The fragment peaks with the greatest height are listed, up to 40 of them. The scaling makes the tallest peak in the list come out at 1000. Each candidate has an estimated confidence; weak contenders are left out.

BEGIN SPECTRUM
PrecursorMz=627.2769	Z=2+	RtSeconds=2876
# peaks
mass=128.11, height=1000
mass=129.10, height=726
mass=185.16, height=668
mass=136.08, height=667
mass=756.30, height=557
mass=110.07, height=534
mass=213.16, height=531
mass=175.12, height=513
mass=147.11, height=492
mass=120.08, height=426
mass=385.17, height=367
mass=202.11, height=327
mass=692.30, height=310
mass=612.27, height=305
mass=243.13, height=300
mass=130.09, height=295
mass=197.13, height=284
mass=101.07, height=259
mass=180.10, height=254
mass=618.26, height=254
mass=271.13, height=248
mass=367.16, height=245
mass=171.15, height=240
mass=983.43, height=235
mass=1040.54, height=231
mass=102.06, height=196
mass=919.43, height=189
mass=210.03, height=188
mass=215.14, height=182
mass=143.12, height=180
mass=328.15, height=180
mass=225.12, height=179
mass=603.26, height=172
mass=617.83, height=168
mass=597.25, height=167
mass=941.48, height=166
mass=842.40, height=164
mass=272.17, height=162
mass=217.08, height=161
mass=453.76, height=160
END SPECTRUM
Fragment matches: none made
Top hit: unidentified
Neutral mass: 1252.539 Da

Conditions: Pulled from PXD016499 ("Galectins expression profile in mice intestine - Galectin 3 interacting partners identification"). Organism of origin: Mus musculus. Sample details: strain: C57BL/6; material: jejunum enterocytes. Digestion was done with trypsin. Fragmentation used: HCD.